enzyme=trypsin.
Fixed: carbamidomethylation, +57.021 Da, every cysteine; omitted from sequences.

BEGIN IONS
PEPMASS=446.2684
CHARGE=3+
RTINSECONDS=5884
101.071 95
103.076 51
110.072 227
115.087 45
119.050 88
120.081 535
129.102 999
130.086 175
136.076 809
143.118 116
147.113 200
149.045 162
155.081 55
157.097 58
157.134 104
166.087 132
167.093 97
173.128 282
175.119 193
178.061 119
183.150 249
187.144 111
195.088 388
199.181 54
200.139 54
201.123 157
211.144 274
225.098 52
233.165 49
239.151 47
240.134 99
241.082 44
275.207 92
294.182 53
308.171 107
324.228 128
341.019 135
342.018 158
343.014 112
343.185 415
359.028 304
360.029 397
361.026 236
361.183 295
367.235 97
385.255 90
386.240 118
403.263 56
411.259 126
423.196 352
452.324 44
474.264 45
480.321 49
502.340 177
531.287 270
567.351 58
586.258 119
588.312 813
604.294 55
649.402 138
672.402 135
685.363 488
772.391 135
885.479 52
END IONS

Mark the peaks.
y6 588.312; y7 685.363; y7^2 343.185; y3 361.183; y5 531.287; y1 175.119; y8 772.391; internal-PLI 324.228; internal-PLIS 411.259; y9 885.479; y4 474.264; b4 452.324

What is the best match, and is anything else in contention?
IKPLISPGGLGER, 99%

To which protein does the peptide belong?
SAM-dependent methyltransferase (NCTC13094_01126, A0A377RVJ2, Helicobacter pylori), residues 332 to 344; number of other genes with the same peptide: 37.

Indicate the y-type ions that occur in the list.
y1, y3, y4, y5, y6, y7, y8 and y9.

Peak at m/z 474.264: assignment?
For m/z 474.264, the assignment is y4: the last 4 residues (LGER), charge 1+.

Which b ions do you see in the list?
b4.